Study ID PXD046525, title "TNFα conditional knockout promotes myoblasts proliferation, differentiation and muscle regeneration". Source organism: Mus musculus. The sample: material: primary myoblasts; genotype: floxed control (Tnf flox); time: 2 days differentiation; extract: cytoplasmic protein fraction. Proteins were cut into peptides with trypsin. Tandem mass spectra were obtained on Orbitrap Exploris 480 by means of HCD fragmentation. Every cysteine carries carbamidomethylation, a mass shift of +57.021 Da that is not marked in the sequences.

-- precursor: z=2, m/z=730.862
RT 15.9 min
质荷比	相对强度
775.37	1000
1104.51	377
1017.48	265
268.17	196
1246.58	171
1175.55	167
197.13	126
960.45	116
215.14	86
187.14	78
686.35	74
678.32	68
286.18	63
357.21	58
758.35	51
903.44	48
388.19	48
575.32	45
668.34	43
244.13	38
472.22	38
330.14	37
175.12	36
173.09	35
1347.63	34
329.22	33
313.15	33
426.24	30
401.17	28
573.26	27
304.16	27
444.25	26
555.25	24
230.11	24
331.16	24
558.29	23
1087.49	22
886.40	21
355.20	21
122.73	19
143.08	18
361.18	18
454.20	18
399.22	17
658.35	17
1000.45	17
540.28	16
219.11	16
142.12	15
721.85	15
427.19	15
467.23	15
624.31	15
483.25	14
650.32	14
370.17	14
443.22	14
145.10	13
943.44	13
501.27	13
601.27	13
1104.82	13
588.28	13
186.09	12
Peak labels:
y1 +R 175.12
y2 +E 304.16
y3 +Y 467.23
y5 +PN 678.32
y6 +P 775.37
y7 +Q 903.44
y8 +G 960.45
y9 +G 1017.48
y10 +S 1104.51
y11 +A 1175.55
y11^2+ 588.28
y12 +A 1246.58
y13 +T 1347.63
b2 +IT 215.14
b3 +A 286.18
b4 +A 357.21
b5 +S 444.25
b6 +G 501.27
b7 +G 558.29
b8 +Q 686.35
y6-NH3 758.35
y7-NH3 886.40
y7-H2O^2+ 443.22
y8-NH3 943.44
y8-NH3^2+ 472.22
y9-NH3 1000.45
y10-NH3 1087.49
b2-H2O 197.13
b3-H2O 268.17
b5-H2O 426.24
b6-H2O 483.25
b7-H2O 540.28
b8-H2O 668.34
a2 187.14
a4 329.22
prec-H2O^2+ 721.85
int(AA) 143.08
int(TA-CO) 145.10
int(TA) 173.09
int(GQ) 186.09
int(AAS) 230.11
int(TAA) 244.13
int(SGGQ) 330.14
int(TAAS) 331.16
int(PPNYE) 601.27
Match: ITAASGGQPPNYER 0.99
Backbone bonds with an ion: 12 of 13
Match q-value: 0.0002
Organism: Mus musculus